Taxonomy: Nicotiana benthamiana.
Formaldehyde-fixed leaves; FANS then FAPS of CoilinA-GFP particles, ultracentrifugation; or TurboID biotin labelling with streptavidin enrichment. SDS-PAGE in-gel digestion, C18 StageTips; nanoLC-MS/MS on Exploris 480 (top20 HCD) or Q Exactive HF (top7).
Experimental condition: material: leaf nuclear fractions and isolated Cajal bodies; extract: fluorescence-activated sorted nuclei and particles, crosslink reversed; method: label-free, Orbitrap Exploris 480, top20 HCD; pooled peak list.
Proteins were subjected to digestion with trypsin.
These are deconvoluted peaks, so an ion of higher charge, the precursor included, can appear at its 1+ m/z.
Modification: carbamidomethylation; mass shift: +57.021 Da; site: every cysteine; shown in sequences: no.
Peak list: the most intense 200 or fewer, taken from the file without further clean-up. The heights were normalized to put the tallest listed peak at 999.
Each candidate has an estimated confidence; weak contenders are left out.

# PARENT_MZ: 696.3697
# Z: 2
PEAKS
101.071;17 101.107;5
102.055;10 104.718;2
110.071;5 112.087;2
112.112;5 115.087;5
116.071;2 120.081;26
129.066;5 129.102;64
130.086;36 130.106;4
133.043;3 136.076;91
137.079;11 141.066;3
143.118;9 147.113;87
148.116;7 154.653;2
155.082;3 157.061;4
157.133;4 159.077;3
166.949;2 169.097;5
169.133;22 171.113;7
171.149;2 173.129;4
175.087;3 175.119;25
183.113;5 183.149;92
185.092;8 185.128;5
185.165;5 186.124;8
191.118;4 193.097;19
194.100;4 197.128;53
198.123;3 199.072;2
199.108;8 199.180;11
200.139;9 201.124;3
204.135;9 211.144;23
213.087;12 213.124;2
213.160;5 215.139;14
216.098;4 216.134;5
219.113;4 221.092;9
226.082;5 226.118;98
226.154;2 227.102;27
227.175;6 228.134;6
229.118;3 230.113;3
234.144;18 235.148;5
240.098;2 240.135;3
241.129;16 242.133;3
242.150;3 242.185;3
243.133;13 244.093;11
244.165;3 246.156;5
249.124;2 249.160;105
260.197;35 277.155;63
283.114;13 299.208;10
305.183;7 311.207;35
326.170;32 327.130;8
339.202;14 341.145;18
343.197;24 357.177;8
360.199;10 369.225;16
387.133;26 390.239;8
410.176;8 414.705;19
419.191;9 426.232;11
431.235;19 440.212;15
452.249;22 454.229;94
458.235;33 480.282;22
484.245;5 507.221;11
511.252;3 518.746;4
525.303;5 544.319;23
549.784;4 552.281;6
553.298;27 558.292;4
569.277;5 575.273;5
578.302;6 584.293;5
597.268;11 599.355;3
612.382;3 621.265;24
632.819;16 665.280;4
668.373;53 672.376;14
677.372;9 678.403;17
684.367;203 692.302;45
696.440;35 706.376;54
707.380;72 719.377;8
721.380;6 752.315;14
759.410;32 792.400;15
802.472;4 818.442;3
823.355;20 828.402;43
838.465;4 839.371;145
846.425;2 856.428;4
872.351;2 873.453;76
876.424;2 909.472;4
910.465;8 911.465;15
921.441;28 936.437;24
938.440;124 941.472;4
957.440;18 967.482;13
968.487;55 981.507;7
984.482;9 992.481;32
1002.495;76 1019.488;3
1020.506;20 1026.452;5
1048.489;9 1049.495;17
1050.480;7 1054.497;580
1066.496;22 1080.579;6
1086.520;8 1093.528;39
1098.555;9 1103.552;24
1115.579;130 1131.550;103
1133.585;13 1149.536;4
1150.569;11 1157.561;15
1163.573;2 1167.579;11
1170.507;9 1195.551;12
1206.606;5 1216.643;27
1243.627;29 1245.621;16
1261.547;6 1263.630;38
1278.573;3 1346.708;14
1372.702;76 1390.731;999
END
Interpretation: YILENSQLANAR
Conf.: probable
Modified residues: none; Formula: C60H98N18O20; Mass error: +3.1 ppm; Intensity explained: 14%; Backbone bonds with an ion: 10 of 11; Observed mass: 1390.725 Da; Order not fixed by the main ion series: Y1-I2
Ions assigned: 101.071 immonium Q, 102.055 immonium E, 112.087 immonium R-NH3, 136.076 immonium Y, 137.079 immonium Y 13C, 175.119 y1+, 246.156 y2+, 249.160 a2+, 277.155 b2+, 360.199 y3+, 390.239 b3+, 431.235 y4+, 544.319 y5+, 549.784 y10-NH3++, 558.292 y10++, 672.376 y6+, 759.410 y7+, 856.428 y8-NH3+, 873.453 y8+, 984.482 y9-H2O+, 1002.495 y9+, 1098.555 y10-NH3+, 1115.579 y10+